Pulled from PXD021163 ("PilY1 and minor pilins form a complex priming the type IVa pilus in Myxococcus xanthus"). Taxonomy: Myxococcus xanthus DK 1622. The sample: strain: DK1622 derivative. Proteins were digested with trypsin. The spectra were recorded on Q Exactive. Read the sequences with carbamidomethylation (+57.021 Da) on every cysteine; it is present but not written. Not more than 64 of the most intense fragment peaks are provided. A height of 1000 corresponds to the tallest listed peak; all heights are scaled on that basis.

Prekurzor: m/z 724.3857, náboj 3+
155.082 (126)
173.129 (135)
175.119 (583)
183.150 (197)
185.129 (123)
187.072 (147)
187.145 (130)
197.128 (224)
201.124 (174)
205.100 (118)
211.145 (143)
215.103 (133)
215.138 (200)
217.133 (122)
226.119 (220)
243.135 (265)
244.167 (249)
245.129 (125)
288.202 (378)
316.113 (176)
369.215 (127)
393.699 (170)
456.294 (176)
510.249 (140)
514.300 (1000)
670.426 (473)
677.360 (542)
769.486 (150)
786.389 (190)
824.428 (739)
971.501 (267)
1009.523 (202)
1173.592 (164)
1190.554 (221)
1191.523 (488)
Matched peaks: y4 (514.300) | y6 (824.428) | y1 (175.119) | y5 (677.360) | y2 (288.202) | y7 (971.501) | int. EL (243.135) | int. PGA (226.119) | int. EL-CO (215.138) | a2 (183.150) | b7 (786.389) | int. VT (201.124) | b7²⁺ (393.699) | y9 (1173.592) | b2 (211.145) | int. PGAFH (510.249) | int. VT-CO (173.129) | int. PG (155.082)
Assignment: LPGAFHYLVTTFFYPELR
Reliability: 99%
Bond coverage: 9 of 17
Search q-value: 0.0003
Source protein: Teichoic acid biosynthesis protein (MXAN_1404, Q1DCG2)
Position in protein: 157-174
Species: Myxococcus xanthus